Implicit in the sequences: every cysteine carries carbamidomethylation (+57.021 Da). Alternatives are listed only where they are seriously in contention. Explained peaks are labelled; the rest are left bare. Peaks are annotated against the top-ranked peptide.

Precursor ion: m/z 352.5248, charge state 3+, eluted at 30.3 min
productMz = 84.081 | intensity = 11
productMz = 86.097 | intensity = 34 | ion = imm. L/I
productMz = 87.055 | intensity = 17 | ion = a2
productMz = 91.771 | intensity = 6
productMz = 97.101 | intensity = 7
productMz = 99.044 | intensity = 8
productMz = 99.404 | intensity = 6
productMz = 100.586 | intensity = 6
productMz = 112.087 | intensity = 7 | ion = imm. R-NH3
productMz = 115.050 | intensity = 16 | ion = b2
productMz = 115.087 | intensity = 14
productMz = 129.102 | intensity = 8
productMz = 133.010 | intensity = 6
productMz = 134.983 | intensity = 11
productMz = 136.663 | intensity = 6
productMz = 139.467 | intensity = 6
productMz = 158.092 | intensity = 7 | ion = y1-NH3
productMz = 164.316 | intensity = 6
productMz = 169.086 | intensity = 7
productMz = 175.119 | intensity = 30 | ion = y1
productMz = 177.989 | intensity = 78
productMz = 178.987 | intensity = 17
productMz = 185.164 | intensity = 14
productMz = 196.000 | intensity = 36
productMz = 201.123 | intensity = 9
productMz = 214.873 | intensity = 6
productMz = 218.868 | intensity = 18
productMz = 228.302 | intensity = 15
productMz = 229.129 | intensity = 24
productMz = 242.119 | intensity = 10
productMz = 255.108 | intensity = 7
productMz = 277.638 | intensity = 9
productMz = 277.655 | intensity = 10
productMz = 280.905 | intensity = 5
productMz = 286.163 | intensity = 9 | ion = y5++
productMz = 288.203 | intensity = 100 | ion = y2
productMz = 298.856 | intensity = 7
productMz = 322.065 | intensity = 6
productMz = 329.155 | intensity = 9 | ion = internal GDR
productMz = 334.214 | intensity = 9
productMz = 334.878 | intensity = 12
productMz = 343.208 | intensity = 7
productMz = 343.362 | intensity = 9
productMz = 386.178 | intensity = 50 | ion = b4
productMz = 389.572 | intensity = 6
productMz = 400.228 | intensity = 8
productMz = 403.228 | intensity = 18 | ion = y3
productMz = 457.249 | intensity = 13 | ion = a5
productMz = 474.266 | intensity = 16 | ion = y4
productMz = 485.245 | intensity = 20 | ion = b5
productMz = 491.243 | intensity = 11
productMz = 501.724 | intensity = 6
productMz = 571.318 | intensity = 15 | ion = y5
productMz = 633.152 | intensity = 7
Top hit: GGDRVPADLR
Confidence: likely
Also possible: GGDRVPADIR - long shot
Leucine and isoleucine cannot be told apart here.
Precursor neutral mass: 1054.553 Da

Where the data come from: Sampled organism(s): Rattus norvegicus. Experimental condition: strain: Wistar; material: cerebrospinal fluid extracellular vesicles; extract: size-exclusion EV isolation, RIPA lysis, tryptic digest. Enzyme used for proteolysis: trypsin. Measured on Q Exactive HF-X.